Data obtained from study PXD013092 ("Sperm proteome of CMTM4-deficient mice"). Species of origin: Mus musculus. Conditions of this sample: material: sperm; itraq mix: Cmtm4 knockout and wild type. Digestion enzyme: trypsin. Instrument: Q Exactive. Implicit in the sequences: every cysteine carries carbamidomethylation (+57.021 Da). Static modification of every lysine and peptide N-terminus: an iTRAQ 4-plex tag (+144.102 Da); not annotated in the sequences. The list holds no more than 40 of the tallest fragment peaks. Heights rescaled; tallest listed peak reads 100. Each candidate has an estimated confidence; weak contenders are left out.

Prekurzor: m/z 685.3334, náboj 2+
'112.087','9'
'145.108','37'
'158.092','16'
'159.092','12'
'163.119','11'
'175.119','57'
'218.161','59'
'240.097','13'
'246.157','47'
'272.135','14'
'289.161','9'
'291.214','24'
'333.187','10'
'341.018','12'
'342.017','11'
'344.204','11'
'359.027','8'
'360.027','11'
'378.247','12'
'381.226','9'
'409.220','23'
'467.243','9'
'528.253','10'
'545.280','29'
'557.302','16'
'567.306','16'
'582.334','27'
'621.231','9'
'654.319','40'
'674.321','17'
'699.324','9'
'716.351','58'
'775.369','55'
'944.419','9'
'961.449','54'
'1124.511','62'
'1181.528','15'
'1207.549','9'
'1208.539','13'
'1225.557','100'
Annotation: 112.087: immonium R-NH3, 145.108: tag ion, 158.092: y1-NH3, 159.092: immonium W, 175.119: y1, 218.161: a1, 246.157: b1, 272.135: y2-NH3, 289.161: y2, 381.226: a2, 409.220: b2, 528.253: y4-NH3, 545.280: y4, 567.306: a3, 674.321: y5, 775.369: y6, 944.419: y7-NH3, 961.449: y7, 1124.511: y8
Match: TYWTEQQNR
Match confidence: 99%
Precursor error: -1.6 ppm
Explained intensity: 56%
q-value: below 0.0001
From protein: Cation channel sperm-associated auxiliary subunit zeta (Catsperz, Q9CQP8)
Protein positions: 128-136
Taxon: Mus musculus
Neutral mass: 1368.652 Da